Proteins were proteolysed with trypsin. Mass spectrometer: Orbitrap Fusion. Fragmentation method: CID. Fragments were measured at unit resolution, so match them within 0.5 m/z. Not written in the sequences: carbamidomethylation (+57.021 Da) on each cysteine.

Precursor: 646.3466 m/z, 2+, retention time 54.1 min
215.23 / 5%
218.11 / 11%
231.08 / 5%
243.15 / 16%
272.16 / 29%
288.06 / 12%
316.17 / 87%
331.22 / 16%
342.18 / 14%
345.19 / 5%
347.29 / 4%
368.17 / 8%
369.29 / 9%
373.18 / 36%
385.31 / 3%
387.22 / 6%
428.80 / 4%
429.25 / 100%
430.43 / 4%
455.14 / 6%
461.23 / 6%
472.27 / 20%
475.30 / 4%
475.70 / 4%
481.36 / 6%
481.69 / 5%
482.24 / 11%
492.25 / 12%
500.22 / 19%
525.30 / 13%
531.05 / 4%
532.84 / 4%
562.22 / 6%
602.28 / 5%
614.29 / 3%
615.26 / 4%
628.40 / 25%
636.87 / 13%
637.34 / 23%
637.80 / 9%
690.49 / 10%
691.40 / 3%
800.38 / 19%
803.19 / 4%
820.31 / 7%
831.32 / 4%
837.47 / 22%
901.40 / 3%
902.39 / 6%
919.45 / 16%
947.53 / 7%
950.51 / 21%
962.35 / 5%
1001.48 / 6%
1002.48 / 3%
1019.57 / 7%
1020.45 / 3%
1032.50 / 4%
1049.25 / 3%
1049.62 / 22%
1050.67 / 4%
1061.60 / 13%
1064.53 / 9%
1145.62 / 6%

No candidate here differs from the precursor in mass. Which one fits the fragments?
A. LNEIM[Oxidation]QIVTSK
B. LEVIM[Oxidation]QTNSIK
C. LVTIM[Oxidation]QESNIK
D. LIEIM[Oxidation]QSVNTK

B fits best. Tally of matched b and y ions: 3 for A, 16 for B, 4 for C and 4 for D.

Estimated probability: 99%
Peak identities: {"a2": 215.23, "b2": 243.15, "b3": 342.18, "y3": 347.29, "y4": 461.23, "y9^2": 525.30, "b5": 602.28, "p-18^2": 637.34, "y6": 690.49, "y6 iso1": 691.40, "b7": 831.32, "y7": 837.47, "y8": 950.51, "b9": 1032.50, "y9": 1049.62, "y9 iso1": 1050.67, "b10": 1145.62}